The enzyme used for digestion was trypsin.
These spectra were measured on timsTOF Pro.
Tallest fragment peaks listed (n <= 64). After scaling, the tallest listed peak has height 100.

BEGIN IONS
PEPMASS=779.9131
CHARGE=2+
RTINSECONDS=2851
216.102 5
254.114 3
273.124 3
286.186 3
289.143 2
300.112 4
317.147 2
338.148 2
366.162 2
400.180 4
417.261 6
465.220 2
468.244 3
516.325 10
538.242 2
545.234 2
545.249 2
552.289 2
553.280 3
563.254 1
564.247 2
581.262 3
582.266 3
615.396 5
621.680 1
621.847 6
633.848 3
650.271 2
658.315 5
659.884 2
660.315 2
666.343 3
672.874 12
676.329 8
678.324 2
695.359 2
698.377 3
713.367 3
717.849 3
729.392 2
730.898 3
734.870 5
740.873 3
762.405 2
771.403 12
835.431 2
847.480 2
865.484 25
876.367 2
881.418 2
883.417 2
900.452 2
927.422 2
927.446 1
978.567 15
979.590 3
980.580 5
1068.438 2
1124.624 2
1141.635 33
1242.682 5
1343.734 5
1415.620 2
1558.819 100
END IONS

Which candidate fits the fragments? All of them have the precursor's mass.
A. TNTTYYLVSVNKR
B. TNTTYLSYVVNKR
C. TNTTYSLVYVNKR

The peptide is TNTTYLSYVVNKR (B). Matches (b and y ions) = 11 for A, 13 for B and 11 for C.

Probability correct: 0.99
Annotated peaks: 216.102 b2, 286.186 y2-NH3, 317.147 b3, 400.180 b4-H2O, 417.261 y3, 516.325 y4, 563.254 b5-H2O, 581.262 b5, 615.396 y5, 621.847 y10^2+, 676.329 b6-H2O, 729.392 y12^2+, 771.403 parent-NH3^2+, 847.480 y7-H2O, 865.484 y7, 927.422 b8-NH3, 978.567 y8, 1124.624 y9-NH3, 1141.635 y9, 1242.682 y10, 1343.734 y11, 1558.819 parent